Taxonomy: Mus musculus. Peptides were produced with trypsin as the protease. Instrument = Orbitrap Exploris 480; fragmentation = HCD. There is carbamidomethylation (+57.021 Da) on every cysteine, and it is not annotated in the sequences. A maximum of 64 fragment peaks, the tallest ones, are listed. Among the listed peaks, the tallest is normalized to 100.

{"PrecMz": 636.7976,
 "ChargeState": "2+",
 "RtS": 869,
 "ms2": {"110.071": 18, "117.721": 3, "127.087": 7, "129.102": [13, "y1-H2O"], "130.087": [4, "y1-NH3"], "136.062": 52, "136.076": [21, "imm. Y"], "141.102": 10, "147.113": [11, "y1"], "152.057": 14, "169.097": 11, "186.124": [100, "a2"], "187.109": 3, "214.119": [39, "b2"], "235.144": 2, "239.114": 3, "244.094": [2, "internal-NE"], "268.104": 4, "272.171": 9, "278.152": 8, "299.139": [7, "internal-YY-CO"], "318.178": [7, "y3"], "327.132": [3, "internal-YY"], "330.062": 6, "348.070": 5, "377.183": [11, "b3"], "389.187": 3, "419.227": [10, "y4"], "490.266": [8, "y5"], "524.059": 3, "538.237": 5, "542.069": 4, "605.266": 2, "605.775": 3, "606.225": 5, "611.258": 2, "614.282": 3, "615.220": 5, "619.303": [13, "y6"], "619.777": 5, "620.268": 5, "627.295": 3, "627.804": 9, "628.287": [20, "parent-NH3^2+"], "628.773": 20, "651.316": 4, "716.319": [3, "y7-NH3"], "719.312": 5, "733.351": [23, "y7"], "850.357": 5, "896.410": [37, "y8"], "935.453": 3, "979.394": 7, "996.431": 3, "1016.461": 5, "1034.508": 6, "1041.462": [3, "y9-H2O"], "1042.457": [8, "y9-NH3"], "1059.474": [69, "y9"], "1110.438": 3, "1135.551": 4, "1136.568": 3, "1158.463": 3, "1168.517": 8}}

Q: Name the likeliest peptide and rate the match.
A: NVYYNEATGNK [99%]

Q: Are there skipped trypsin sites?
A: It has none.